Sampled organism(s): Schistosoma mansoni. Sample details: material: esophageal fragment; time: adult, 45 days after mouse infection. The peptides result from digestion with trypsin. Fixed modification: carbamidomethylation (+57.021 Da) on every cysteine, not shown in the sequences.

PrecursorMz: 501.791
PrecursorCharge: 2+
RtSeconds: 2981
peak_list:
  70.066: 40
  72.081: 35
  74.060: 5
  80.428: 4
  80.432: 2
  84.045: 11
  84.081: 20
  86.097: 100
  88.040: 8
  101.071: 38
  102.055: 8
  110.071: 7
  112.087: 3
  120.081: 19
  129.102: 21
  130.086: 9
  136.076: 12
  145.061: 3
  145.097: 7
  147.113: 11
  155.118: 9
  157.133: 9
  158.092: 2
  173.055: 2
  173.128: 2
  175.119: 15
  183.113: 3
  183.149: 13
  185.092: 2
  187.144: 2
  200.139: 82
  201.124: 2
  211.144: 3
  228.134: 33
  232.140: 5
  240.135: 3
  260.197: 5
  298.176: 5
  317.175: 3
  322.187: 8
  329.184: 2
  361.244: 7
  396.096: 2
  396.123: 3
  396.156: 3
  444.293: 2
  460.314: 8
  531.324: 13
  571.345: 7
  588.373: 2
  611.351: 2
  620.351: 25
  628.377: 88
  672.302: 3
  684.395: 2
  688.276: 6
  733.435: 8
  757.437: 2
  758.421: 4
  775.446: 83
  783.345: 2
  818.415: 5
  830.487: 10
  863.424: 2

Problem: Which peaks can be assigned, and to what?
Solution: [(86.097, "immonium L/I"), (70.066, "immonium P"), (101.071, "immonium Q"), (620.351, "y5"), (120.081, "immonium F"), (175.119, "y1"), (84.045, "immonium Q-NH3"), (830.487, "y7"), (733.435, "y6"), (145.097, "a2"), (74.060, "a1"), (232.140, "y2"), (112.087, "immonium R-NH3"), (158.092, "y1-NH3")]

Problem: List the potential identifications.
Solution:
1. TAPIFQLGR, probability 99%